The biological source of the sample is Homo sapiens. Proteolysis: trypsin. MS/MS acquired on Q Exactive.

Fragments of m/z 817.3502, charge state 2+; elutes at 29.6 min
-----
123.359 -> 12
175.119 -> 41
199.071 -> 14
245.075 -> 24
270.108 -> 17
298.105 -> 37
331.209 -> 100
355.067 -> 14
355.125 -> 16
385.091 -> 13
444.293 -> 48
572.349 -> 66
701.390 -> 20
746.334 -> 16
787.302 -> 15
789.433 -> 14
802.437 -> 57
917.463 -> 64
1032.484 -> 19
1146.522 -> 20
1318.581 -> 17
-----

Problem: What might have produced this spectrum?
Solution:
1) EDAGDNDDTEGAIGVR (confidence 0.99)

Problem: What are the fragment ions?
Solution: y3 = 331.209, y6 = 572.349, y9 = 917.463, y8 = 802.437, y4 = 444.293, y1 = 175.119, b3-H2O = 298.105, b2 = 245.075, y7 = 701.390, y10 = 1032.484, y13 = 1318.581, b4-H2O = 355.125

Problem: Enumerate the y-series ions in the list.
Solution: y1, y3, y4, y6, y7, y8, y9, y10 and y13.

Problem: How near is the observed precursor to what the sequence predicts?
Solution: m/z calculated: 817.3504. Resulting error: -0.3 ppm.

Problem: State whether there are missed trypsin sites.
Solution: None were missed.